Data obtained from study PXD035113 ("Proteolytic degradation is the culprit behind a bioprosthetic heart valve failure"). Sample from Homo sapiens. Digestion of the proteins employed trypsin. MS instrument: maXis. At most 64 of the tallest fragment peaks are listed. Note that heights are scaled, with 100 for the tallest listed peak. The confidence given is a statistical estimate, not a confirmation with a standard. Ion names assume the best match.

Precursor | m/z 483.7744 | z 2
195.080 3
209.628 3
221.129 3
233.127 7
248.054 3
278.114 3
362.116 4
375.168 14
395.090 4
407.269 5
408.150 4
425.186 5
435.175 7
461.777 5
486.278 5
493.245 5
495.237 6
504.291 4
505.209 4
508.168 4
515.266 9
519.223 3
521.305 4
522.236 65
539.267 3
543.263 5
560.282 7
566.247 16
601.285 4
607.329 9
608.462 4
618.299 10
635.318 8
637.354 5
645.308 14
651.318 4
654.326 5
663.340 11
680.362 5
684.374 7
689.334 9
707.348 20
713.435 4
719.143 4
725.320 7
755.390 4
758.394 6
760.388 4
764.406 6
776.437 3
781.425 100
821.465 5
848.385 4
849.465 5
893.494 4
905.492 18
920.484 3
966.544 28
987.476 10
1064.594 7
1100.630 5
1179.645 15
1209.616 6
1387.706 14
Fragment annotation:
m/z 407.269: y3 +FLK
m/z 521.305: y4 +N
m/z 684.374: y5 +Y
m/z 781.425: y6 +P
m/z 560.282: b4
m/z 707.348: b5 +F
m/z 504.291: y4-NH3
m/z 764.406: y6-NH3
m/z 543.263: b4-NH3
m/z 689.334: b5-H2O
m/z 966.544: prec
m/z 375.168: PYN internal
m/z 522.236: PYNF internal
m/z 635.318: PYNFL internal
Peptide call: (cam)-KPYNFLK (fair, 70%); alternatively K(cam)PYNFLK (speculative, 20%)
Too few site-determining ions to place the modification firmly.
Source protein: Complement component C8 alpha chain (C8A, P07357)
Organism: Homo sapiens
Observed mass: 965.534 Da